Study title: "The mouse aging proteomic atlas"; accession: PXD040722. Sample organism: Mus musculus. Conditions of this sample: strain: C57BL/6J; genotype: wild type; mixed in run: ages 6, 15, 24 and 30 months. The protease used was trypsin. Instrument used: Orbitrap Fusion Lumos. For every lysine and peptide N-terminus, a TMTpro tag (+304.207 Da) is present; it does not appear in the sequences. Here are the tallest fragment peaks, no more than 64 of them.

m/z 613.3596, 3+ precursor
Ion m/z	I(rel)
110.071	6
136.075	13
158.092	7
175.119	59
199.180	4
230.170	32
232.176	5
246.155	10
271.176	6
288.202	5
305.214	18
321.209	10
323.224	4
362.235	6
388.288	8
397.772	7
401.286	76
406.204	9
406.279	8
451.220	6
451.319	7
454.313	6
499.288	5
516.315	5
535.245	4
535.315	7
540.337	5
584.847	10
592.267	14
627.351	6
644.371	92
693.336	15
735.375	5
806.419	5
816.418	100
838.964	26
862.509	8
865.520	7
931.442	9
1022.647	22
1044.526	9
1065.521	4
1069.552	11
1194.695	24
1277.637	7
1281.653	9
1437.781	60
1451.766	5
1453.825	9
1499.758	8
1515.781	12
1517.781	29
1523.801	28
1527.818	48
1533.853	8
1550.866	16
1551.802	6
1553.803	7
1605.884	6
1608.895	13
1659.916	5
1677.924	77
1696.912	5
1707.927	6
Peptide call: GKLDGN[Deamidated]QDLIR, 0.99
Mods: deamidation on N6
Monoisotopic mass: 1837.0555 Da
Error: +0.8 ppm
Share of listed intensity explained: 50%
Bond coverage: 10 of 10
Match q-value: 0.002
Protein's organism: Mus musculus
Neutral mass: 1837.057 Da
Ions assigned: 158.092 is y1-NH3, 175.119 is y1, 271.176 is y2-NH3, 288.202 is y2, 305.214 is intact tag, 362.235 is b1, 397.772 is b2++, 401.286 is y3, 454.313 is b3++, 499.288 is y4-NH3, 516.315 is y4, 540.337 is b5++, 644.371 is y5, 816.418 is y7, 931.442 is y8, 1022.647 is b4, 1044.526 is y9, 1194.695 is b6, 1437.781 is b8, 1550.866 is b9